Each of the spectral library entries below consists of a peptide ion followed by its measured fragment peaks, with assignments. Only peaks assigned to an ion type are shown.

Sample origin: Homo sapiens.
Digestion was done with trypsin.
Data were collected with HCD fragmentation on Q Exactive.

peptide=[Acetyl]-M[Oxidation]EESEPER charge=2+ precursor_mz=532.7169
[
84.0455 (101) imm E-H2O
102.0561 (127) imm E
112.0882 (27) imm R-NH3
158.0931 (31) y_1-NH3
162.0593 (172) a_1
175.1201 (335) y_1
189.0884 (16) internal-ES-CO
190.0544 (1000) b_1
199.0728 (51) internal-ES-H2O
199.1084 (32) internal-EP-CO
209.0931 (16) internal-EP-H2O
217.0827 (43) internal-ES
227.1039 (142) internal-EP
231.0990 (48) internal-EE-CO
241.0837 (76) internal-EE-H2O
255.0988 (109) b_2-CH4SO
259.0945 (91) internal-EE
287.1358 (19) y_2-NH3
319.0976 (54) b_2
328.1166 (48) internal-EES-H2O
338.1363 (19) internal-EPE-H2O
346.1250 (15) internal-EES
356.1481 (33) internal-EPE
384.1420 (40) b_3-CH4SO
384.1897 (196) y_3-NH3
401.2169 (531) y_3
500.7171 (56) p-CH4SO++
512.2515 (28) y_4-H2O
530.2604 (56) y_4
599.2801 (15) y_5-H2O
617.2927 (326) y_5
728.3240 (51) y_6-H2O
746.3348 (178) y_6
857.3687 (66) y_7-H2O
858.3607 (25) y_7-NH3
875.3782 (357) y_7
]
Estimated confidence: very high

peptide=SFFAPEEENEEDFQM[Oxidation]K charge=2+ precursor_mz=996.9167
[
147.1137 (35) y_1
191.1186 (65) internal-FA-CO
199.1086 (207) internal-PE-CO
207.1140 (1000) a_2
219.1141 (58) internal-FA
227.1037 (268) internal-PE
230.1506 (79) y_2-CH4SO
235.1090 (940) b_2
241.0824 (67) internal-EE-H2O
244.0945 (39) internal-EN
259.0930 (62) internal-EE
267.1503 (39) internal-FF-CO
276.1365 (68) y_2-H2O
294.1498 (153) y_2
295.1480 (51) internal-FF
356.1484 (187) internal-PEE
364.1687 (65) b_3-H2O
373.1386 (40) internal-EEN
382.1782 (430) b_3
404.1982 (65) y_3-H2O
405.1854 (41) y_3-NH3
422.2091 (36) y_3
453.2161 (37) b_4
485.1925 (121) internal-PEEE
505.2789 (110) y_4-CH4SO
569.2790 (124) y_4
599.2350 (57) internal-PEEEN
620.3060 (69) y_5-CH4SO
684.3043 (66) y_5
738.8147 (58) y_12-CH4SO++
749.3546 (68) y_6-CH4SO
762.3029 (35) y_12-NH3++
770.8168 (65) y_12++
813.3455 (63) y_6
878.3932 (50) y_7-CH4SO
942.3878 (35) y_7
992.4352 (82) y_8-CH4SO
1056.4282 (82) y_8
1121.4818 (58) y_9-CH4SO
1185.4708 (46) y_9
1250.5187 (91) y_10-CH4SO
1379.5635 (53) y_11-CH4SO
1443.5670 (46) y_11
1476.6207 (297) y_12-CH4SO
1540.6208 (149) y_12
1547.6647 (40) y_13-CH4SO
]
Estimated confidence: very high

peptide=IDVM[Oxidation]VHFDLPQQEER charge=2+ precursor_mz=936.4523
[
175.1192 (265) y_1
201.1241 (60) a_2
209.1402 (57) internal-VH-CO
219.1173 (57) internal-VM[Oxidation]-CO
226.1194 (92) internal-PQ
229.1186 (273) b_2
237.1349 (87) internal-VH
247.1117 (177) internal-VM[Oxidation]
257.1403 (118) internal-HF-CO
285.1349 (144) internal-HF
304.1621 (276) y_2
328.1872 (344) b_3
354.1774 (64) internal-PQQ
362.1378 (150) internal-DVM[Oxidation]
400.1613 (151) internal-HFD
411.2240 (204) b_4-CH4SO
433.2071 (75) y_3
461.2071 (56) internal-DVM[Oxidation]V
475.2223 (308) b_4
510.2920 (68) b_5-CH4SO
513.2463 (89) internal-HFDL
546.2953 (55) a_5
561.2676 (78) y_4
574.2910 (76) b_5
647.3509 (126) b_6-CH4SO
649.8099 (307) y_10++
683.3542 (90) a_6
699.3436 (64) y_11++
711.3488 (99) b_6
769.3474 (105) y_6-NH3
772.8648 (59) y_12++
786.3736 (818) y_6
790.3948 (109) y_13-CH4SO++
790.8998 (126) y_13-CH4SO++ isotope
794.4208 (72) b_7-CH4SO
822.3948 (91) y_13++
858.4160 (80) b_7
881.4435 (50) y_7-H2O
882.4392 (53) y_7-NH3
899.4584 (963) y_7
904.4533 (287) p-CH4SO++
909.4412 (140) b_8-CH4SO
1014.4870 (676) y_8
1022.5345 (87) b_9-CH4SO
1086.5236 (74) b_9
1161.5535 (1000) y_9
1281.5988 (53) y_10-NH3
1298.6145 (831) y_10
1397.6901 (205) y_11
1480.7269 (79) y_12-CH4SO
]
Estimated confidence: very high